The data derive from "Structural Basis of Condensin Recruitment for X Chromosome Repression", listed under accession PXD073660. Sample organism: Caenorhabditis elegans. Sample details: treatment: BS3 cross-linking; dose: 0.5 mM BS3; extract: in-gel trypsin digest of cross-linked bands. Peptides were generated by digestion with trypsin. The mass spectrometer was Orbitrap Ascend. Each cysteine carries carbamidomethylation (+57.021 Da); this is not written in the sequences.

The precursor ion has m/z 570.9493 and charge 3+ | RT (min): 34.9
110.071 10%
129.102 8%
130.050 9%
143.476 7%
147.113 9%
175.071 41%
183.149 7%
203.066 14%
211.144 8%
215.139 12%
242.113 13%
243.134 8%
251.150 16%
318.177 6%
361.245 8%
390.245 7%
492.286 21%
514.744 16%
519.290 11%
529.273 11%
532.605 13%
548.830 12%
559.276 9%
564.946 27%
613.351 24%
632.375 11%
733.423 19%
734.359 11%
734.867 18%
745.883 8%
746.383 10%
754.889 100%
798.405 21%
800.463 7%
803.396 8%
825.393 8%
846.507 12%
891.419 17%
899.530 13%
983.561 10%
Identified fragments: 147.113 = y1 +K; 390.245 = y3 +SR; 519.290 = y4 +E; 632.375 = y5 +L; 733.423 = y6 +T; 846.507 = y7 +L; 983.561 = y8 +H; 492.286 = y8++; 548.830 = y9++ +I; 613.351 = y10++ +E; 754.889 = y13++ +N[-17.0265]GE; 798.405 = y14++ +S; 532.605 = y14+++; 203.066 = b2 +DS; 129.102 = y1-H2O; 745.883 = y13-H2O++; 746.383 = y13-NH3++; 175.071 = a2; 564.946 = precursor-H2O+++; 215.139 = LT internal; 243.134 = EI internal; 251.150 = IH internal; 110.071 = immonium H
Putative IDs:
1. DSN[-17.0265]GEEIHLTLESRK, fair, 70%
Observed mass: 1709.826 Da